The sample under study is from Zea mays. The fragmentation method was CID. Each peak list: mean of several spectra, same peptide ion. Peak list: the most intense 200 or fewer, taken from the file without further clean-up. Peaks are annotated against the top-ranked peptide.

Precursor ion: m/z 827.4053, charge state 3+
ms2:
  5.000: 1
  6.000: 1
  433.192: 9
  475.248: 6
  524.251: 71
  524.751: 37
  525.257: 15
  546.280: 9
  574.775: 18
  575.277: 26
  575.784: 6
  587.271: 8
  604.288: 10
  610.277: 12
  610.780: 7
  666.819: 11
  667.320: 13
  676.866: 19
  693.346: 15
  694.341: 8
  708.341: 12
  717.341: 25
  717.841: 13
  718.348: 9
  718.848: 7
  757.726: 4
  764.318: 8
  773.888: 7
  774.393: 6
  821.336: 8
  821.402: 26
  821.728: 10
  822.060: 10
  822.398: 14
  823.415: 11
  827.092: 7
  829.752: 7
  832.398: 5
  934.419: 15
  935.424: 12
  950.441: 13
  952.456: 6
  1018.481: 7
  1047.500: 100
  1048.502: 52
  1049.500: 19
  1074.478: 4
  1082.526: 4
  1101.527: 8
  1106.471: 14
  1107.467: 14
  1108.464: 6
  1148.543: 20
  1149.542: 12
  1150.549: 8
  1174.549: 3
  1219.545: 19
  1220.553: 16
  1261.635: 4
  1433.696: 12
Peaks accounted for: 1047.500 y8; 524.251 y8^2+; 1048.502 y8 isotope; 524.751 y8^2+ isotope; 821.402 y6; 1148.543 y9; 1049.500 y8 2nd isotope; 1219.545 b11; 574.775 y9^2+; 1220.553 b11 isotope; 525.257 y8^2+ 2nd isotope; 934.419 b8; 693.346 y5; 1106.471 b10; 1107.467 b10 isotope; 822.398 y6 isotope; 950.441 y7; 935.424 b8 isotope; 1149.542 y9 isotope; 823.415 y6 2nd isotope; 604.288 b5; 546.280 y4; 1150.549 y9 2nd isotope; 694.341 y5 isotope; 821.336 b7; 764.318 b6; 773.888 y13^2+; 475.248 b4; 774.393 y13^2+ isotope; 1108.464 b10 2nd isotope; 1261.635 y10
Proposed peptides:
  IFVDEC[Carbamidomethyl]GLN[Deamidated]GLLTPEQFLEER: 0.99
PTMs: carbamidomethylation on C6 and deamidation on N9
Elemental formula: C110H170N26O37S
Calculated monoisotopic mass: 2479.1941 Da
Cleavages seen: 13 of 20